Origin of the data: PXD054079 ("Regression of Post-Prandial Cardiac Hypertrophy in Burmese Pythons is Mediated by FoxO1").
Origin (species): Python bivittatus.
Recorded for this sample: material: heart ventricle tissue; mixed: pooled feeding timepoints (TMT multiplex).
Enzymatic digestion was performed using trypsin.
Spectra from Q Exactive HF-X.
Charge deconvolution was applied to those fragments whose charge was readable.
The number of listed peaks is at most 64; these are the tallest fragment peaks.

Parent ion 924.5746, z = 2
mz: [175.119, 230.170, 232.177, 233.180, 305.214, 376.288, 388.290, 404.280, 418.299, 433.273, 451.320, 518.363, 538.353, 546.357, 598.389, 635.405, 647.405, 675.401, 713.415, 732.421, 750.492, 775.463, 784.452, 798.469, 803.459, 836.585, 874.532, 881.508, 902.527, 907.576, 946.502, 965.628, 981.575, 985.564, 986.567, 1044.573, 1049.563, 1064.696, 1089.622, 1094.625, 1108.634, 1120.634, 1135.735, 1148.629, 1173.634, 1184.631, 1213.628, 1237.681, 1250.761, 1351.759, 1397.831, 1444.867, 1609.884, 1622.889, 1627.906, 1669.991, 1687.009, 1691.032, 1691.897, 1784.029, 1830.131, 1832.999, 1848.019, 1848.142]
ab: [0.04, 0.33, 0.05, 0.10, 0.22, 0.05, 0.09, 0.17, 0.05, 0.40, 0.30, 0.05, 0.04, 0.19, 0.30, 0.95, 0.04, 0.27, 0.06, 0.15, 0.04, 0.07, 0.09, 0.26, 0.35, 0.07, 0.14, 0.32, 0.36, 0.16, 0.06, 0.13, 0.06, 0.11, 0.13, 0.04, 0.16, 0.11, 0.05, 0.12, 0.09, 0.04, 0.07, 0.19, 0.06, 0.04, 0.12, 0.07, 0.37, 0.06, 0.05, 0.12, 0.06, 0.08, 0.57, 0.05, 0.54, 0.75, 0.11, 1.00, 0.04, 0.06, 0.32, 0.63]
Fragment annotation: y1 (451.32), y2 (598.39), y3 (713.42), y4 (784.45), y7 (1444.87), b1 (404.28), b2 (836.59), b3 (965.63), b4 (1064.70), b5 (1135.74), b6 (1250.76), b7 (1397.83), a1 (376.29), precursor (1848.14), cleaved tag (305.21)
Candidate: [+304.2071]-VK[+304.2071]EVADFK[+304.2071] - 99%
Mods: a TMTpro tag on the N-terminus, a TMTpro tag on K2 and a TMTpro tag on K8
Elemental formula: C67[13C]21H145N13[15N]6O22
Theoretical neutral mass: 1847.1338 Da
Intensity explained: 22%
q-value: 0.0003
From protein: Filamin-C (FLNC, A0A9F5IMK9)
Location: 494-501
Taxon: Python bivittatus
Residues the ladder does not order: none